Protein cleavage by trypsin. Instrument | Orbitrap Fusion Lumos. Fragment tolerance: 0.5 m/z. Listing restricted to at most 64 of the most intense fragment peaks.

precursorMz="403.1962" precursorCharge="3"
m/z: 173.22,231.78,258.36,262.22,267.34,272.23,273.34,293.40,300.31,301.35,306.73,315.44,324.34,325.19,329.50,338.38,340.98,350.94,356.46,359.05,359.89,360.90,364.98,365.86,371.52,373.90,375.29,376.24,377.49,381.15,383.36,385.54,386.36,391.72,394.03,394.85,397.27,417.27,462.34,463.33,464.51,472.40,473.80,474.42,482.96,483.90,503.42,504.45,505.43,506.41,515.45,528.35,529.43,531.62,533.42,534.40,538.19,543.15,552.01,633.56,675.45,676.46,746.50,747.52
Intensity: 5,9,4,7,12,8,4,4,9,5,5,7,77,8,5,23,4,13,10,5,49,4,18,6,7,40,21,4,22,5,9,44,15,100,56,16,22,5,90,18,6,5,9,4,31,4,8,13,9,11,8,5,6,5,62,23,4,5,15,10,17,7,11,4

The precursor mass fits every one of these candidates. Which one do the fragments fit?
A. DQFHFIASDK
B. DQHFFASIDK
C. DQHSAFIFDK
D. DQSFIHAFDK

B
Matches (b and y ions) = 11 for A, 17 for B, 5 for C and 6 for D.

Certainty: confident
Fragment assignments: {"231.78": "y4++", "262.22": "y2", "267.34": "y5++", "338.38": "b5++", "340.98": "y6++", "364.98": "b6-H2O++ or y9+++", "373.90": "b6++", "375.29": "y3", "376.24": "y3 13C", "397.27": "parent-H2O+++", "417.27": "b7++", "462.34": "y4", "463.33": "y4 13C", "473.80": "b8++ or y8-H2O++", "482.96": "y8++", "528.35": "b4", "533.42": "y5", "534.40": "y5 13C", "675.45": "b5", "676.46": "b5 13C", "746.50": "b6", "747.52": "b6 13C"}